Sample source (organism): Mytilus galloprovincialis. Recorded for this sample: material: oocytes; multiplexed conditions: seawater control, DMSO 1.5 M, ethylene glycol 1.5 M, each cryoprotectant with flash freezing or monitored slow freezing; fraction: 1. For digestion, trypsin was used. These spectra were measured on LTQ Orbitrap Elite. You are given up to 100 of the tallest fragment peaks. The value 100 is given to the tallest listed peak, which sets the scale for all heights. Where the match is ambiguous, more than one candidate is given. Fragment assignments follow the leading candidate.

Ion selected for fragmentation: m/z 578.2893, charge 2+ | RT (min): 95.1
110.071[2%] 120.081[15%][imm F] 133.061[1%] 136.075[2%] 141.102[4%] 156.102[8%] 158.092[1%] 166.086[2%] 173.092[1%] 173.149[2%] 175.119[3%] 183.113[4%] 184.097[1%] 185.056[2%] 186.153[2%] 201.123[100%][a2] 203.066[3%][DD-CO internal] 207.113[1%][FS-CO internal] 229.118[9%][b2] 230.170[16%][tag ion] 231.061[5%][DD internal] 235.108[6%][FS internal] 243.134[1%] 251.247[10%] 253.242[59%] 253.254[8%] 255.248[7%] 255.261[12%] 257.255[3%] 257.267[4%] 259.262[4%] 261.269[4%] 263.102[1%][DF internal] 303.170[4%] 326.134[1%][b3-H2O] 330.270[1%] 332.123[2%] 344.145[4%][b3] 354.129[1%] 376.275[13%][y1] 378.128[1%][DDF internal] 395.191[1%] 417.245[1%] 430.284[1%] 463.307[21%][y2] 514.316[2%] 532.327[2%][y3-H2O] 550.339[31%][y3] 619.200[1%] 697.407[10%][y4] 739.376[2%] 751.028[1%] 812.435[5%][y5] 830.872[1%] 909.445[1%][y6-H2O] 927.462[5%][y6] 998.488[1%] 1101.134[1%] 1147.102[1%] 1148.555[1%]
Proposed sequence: DIDDFSSK[+229.1629] (confidence 99%)
Modifications: a TMT 6/10/11-plex tag on K8
Elemental formula: C47[13C]4H79N10[15N]O19
Theoretical neutral mass: 1154.5658 Da
Precursor mass error: -1.5 ppm
Explained intensity: 59%
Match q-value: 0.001
Protein match: Hemicentin (MGAL_10B080493, A0A8B6D6P0)
Position in protein: 1853-1860
Taxon: Mytilus galloprovincialis
Order not fixed by the main ion series: D1-I2